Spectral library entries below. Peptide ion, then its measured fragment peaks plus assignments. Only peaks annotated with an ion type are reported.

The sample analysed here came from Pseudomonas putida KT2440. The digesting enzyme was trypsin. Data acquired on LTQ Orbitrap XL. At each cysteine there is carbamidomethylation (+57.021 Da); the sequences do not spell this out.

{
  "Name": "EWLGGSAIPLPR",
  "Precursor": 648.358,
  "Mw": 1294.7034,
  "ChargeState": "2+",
  "ms2": [[867.500,999,"y9"],[482.306,740,"y4"],[980.587,515,"y10"],[288.133,364,"a2"],[316.128,360,"b2"],[298.118,320,"b2-H2O"],[159.091,318,"immonium W"],[175.118,178,"y1"],[272.172,166,"y2"],[810.479,158,"y8"],[666.429,79,"y6"],[595.392,79,"y5"],[753.464,34,"y7"]]
}
Assignment confidence: secure

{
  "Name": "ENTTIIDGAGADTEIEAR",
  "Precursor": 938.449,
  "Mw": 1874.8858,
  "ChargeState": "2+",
  "ms2": [[1317.622,999,"y13"],[1204.542,873,"y12"],[961.457,598,"y9"],[1089.514,583,"y11"],[428.176,429,"b4-H2O"],[541.264,250,"b5-H2O"],[1430.694,155,"y14"],[718.370,87,"y6"],[244.092,73,"b2"],[1032.488,41,"y10"],[246.155,41,"y2"],[833.402,38,"y7"],[446.191,36,"b4"],[327.128,36,"b3-H2O"]]
}
Assignment confidence: secure

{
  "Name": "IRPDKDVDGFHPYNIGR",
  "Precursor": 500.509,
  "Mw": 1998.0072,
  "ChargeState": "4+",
  "ms2": [[719.383,999,"y6"],[360.196,468,"y6 2+"],[459.269,457,"y4"],[622.331,423,"y5"],[253.165,378,"b2-NH3"],[588.282,249,"y10 2+"],[640.823,242,"b11 2+"],[363.201,228,"b6 2+"],[482.273,172,"b4"],[233.128,140,"b4-NH3 2+"],[175.119,73,"y1"]]
}
Assignment confidence: secure